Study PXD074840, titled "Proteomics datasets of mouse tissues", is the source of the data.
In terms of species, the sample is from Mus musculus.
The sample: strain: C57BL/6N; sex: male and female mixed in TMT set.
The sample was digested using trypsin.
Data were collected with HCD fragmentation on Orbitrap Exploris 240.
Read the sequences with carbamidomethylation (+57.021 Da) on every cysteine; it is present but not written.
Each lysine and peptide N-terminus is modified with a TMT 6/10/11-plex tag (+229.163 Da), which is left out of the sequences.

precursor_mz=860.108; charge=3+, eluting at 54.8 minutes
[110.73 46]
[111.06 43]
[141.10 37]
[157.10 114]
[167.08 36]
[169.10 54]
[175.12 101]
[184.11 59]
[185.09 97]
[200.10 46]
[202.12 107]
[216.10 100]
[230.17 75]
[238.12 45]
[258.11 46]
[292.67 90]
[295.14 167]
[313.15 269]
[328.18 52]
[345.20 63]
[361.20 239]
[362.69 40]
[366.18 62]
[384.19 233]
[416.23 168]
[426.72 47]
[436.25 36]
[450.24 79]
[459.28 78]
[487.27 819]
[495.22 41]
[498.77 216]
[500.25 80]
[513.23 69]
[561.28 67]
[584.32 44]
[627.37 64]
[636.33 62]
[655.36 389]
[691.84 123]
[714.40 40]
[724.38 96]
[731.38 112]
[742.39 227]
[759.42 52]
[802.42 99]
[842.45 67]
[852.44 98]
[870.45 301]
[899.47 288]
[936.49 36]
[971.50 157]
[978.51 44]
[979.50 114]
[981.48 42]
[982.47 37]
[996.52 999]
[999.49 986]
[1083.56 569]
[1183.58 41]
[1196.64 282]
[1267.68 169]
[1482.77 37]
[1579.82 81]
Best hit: DAAPASQEPSQALSPPAGLAEWR
Conf.: confident, 99%
PTMs: only the fixed ones
Monoisotopic mass: 2577.3026 Da
Explained intensity: 91%
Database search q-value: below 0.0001
From protein: Acyl-coenzyme A diphosphatase NUDT19 (Nudt19, P11930)
Residues: 126-148
Neutral mass: 2577.302 Da
Assigned peaks: 141.10 = int(AP-CO) | 157.10 = int(PS-CO) | 167.08 = int(PS-H2O) | 169.10 = int(AP) | 175.12 = y(1) | 185.09 = int(PS) | 200.10 = int(QA) | 216.10 = int(SQ) | 230.17 = whole tag | 258.11 = int(QE) | 295.14 = int(PSQ-H2O) | 313.15 = int(PSQ) | 345.20 = b(1) | 361.20 = y(2) | 384.19 = int(PASQ) | 416.23 = b(2) | 436.25 = int(PPAGL) | 450.24 = y(8)^2 | 459.28 = a(3) | 487.27 = b(3) | 498.77 = y(9)^2 | 500.25 = int(LAEW) | 513.23 = int(PASQE) | 561.28 = y(4) | 584.32 = b(4) | 627.37 = a(5) | 655.36 = b(5) | 714.40 = a(6) | 724.38 = b(6)-H2O | 731.38 = y(6) | 742.39 = b(6) | 802.42 = y(7) | 842.45 = a(7) | 852.44 = b(7)-H2O | 870.45 = b(7) | 899.47 = y(8) | 971.50 = a(8) | 978.51 = y(9)-H2O | 979.50 = y(9)-NH3 | 981.48 = b(8)-H2O | 982.47 = b(8)-NH3 | 996.52 = y(9) | 999.49 = b(8) | 1083.56 = y(10) | 1183.58 = b(10) | 1196.64 = y(11) | 1267.68 = y(12) | 1482.77 = y(14) | 1579.82 = y(15)